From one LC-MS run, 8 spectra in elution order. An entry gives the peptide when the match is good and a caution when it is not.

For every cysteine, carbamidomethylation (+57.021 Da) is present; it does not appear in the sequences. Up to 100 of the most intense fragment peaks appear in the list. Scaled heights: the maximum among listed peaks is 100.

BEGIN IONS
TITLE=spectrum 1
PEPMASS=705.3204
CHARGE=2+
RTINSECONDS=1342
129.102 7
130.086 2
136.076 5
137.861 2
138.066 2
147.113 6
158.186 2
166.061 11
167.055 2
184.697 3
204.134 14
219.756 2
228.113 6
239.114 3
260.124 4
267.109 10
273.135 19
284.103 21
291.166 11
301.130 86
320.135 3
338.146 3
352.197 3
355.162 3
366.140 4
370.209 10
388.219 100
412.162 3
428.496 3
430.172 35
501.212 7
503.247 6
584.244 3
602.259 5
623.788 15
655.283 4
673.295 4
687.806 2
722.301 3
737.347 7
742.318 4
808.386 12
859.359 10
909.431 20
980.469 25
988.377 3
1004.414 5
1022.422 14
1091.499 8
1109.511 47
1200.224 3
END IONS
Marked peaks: 129.10 y1-18 | 130.09 y1-17 | 136.08 Imm-Y | 147.11 y1 | 204.13 y2 | 239.11 internal HE-28 | 260.12 internal TAS | 267.11 internal HE | 273.14 a2 | 291.17 y3 | 301.13 b2 | 320.14 internal HEA-18 | 338.15 internal HEA | 370.21 y4-18 | 388.22 y4 | 412.16 b3-18 | 430.17 b3 | 501.21 b4 | 503.25 y5 | 584.24 b5-18 | 602.26 b5 | 623.79 y12^2 | 655.28 b6-18 | 673.30 b6 | 737.35 y7 | 742.32 b7-18 | 808.39 y8 | 909.43 y9 | 980.47 y10 | 1004.41 b9-18 | 1022.42 b9 | 1091.50 y11-18 | 1109.51 y11
Likeliest peptide: YHEATASFDPSGK
Estimated probability: 0.99
Precursor error: +0.2 ppm

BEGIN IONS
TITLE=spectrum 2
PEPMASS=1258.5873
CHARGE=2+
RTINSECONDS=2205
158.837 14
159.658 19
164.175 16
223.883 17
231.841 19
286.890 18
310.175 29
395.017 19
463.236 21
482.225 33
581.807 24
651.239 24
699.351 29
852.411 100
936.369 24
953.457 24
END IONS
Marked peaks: 310.18 y2 | 482.23 y4 | 699.35 b6 | 852.41 y8 | 953.46 y9
Likeliest peptide: CPNTLLANETSQSFTPSSVGDYK
Estimated probability: 0.60

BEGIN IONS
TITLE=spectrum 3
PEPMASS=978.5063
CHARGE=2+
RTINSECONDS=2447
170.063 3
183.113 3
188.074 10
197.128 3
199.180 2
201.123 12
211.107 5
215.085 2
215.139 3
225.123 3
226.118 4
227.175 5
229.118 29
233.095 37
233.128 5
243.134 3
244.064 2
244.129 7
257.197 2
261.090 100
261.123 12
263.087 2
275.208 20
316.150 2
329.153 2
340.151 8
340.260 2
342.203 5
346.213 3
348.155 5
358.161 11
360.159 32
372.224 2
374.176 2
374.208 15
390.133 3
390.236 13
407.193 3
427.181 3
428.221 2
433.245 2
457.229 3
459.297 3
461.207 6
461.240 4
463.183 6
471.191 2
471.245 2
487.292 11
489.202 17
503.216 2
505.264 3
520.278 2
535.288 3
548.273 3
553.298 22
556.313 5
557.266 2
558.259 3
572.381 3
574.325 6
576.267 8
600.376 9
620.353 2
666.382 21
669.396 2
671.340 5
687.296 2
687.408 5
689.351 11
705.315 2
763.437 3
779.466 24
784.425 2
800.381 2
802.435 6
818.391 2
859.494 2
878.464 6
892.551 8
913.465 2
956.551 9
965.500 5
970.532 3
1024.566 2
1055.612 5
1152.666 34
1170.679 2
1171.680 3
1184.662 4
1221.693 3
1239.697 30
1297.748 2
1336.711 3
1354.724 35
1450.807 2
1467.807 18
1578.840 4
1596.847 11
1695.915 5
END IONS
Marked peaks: 199.18 internal IL-28 | 201.12 internal EV-28 | 211.11 internal EV-18 | 215.14 internal EL-28 | 225.12 internal EL-18 | 227.18 internal IL | 229.12 internal EV | 233.10 a2 | 233.13 internal PY-28 | 243.13 internal EL | 244.13 internal DK | 257.20 y2-18 | 261.09 b2 | 261.12 internal PY | 275.21 y2 | 316.15 internal LDS | 340.15 internal EVE-18 | 340.26 internal ILL | 342.20 internal VEL | 348.16 internal SPY | 358.16 internal EVE | 360.16 b3 | 372.22 y3-18 | 374.21 internal PYI | 390.24 y3 | 407.19 internal YDK | 457.23 internal VELD | 461.21 a4 | 461.24 internal SPYI | 463.18 internal DSPY | 471.19 b4-18 | 471.25 internal EVEL | 487.29 internal PYIL | 489.20 b4 | 505.26 internal LLYD | 520.28 internal LYDK | 535.29 y4-18 | 553.30 y4 | 600.38 internal PYILL | 620.35 y10^2 | 666.38 y5 | 763.44 internal PYILLY | 779.47 y6 | 892.55 y7 | 1055.61 y8 | 1152.67 y9 | 1221.69 y10-18 | 1239.70 y10 | 1336.71 y11-18 | 1354.72 y11 | 1467.81 y12 | 1578.84 y13-18 | 1596.85 y13 | 1695.92 y14
Likeliest peptide: MEVELDSPYILLYDKK
Estimated probability: 0.99
Precursor error: +1.0 ppm

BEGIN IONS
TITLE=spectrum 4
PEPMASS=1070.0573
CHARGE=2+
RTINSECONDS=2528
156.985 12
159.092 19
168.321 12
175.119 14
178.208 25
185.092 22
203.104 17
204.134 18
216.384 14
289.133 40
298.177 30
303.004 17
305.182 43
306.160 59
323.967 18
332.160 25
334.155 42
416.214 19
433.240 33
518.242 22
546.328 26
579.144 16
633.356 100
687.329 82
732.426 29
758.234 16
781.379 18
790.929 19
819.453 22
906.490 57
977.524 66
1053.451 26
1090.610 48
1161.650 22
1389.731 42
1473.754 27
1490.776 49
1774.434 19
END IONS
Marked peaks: 159.09 Imm-W | 185.09 internal TT-18 | 203.10 internal TT | 204.13 y2 | 305.18 y3 | 306.16 a2 | 334.16 b2 | 416.21 y4-17 | 433.24 y4 | 518.24 b4-18 | 546.33 y5 | 633.36 y6 | 732.43 y7 | 819.45 y8 | 906.49 y9 | 977.52 y10 | 1090.61 y11 | 1161.65 y12 | 1389.73 y15 | 1473.75 y16-17 | 1490.78 y16
Likeliest peptide: WFTTLTGGNALASSVSLQTGK
Estimated probability: 0.99
Precursor error: -0.3 ppm

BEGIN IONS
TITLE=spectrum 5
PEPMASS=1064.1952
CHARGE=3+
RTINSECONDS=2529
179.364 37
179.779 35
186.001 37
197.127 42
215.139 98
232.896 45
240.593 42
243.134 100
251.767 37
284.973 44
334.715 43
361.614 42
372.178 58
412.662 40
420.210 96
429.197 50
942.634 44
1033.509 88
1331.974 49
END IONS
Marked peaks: 215.14 a2 | 243.13 b2 | 372.18 b3 | 420.21 y4 | 429.20 internal EIDA
Likeliest peptide: LEEIDAIADNSEKPTFENTVQALELSGEK
Estimated probability: 0.60

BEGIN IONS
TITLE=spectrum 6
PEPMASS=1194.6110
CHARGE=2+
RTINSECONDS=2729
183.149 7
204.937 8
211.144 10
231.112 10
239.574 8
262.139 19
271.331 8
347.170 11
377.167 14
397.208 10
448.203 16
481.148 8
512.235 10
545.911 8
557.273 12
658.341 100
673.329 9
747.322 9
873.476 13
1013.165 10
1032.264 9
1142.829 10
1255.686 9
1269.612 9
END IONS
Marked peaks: 183.15 internal IP-28 | 211.14 internal IP | 262.14 y2 | 347.17 b3 | 377.17 y3 | 397.21 internal PIAD | 448.20 y4 | 512.24 internal PIADD | 557.27 b5-17 | 658.34 y6 | 1255.69 y12
Likeliest peptide: QFAQVGNTTWGNLVTIPIADDK
Estimated probability: 0.90
Precursor error: -2.0 ppm

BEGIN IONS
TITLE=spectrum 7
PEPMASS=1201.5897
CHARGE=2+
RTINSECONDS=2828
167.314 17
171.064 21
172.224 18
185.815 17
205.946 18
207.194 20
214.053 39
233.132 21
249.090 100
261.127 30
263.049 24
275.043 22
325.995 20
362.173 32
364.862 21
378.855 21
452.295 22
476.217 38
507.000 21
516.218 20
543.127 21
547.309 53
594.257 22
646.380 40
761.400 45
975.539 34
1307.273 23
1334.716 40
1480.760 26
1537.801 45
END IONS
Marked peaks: 233.13 internal M(+15.99)I-28 | 249.09 b2 | 261.13 internal M(+15.99)I | 362.17 b3 | 476.22 b4 | 547.31 y5 | 594.26 internal PEYGF | 646.38 y6 | 761.40 y7 | 975.54 y9 | 1480.76 y14 | 1537.80 y15
Likeliest peptide: TM(+15.99)INPEYGFGGMLTIDVGTLEK
Estimated probability: 0.90
Precursor error: +4.3 ppm

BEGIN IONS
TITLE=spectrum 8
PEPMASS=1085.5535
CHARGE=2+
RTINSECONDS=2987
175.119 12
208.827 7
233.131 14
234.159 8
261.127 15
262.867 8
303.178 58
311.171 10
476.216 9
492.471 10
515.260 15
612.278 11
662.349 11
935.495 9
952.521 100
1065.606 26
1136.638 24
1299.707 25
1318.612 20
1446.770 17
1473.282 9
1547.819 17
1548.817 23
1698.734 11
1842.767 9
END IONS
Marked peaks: 175.12 y1 | 233.13 a2 | 261.13 b2 | 303.18 y3 | 311.17 b3-64 | 476.22 b4 | 515.26 y5 | 612.28 y6-17 | 935.50 y9-17 | 952.52 y9 | 1065.61 y10 | 1136.64 y11 | 1299.71 y12 | 1446.77 y13 | 1547.82 y14 | 1548.82 y14+i
Likeliest peptide: M(+15.99)LNTFTFYAIPILNPDGAR
Estimated probability: 0.99
Precursor error: -0.2 ppm

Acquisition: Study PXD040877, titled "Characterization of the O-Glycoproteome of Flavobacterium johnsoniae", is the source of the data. Sample from Flavobacterium johnsoniae UW101. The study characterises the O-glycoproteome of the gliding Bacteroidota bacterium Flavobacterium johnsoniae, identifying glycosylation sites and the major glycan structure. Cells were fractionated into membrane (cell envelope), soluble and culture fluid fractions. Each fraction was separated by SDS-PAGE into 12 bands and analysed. enzyme=trypsin. Analysis was carried out on Orbitrap Fusion Lumos.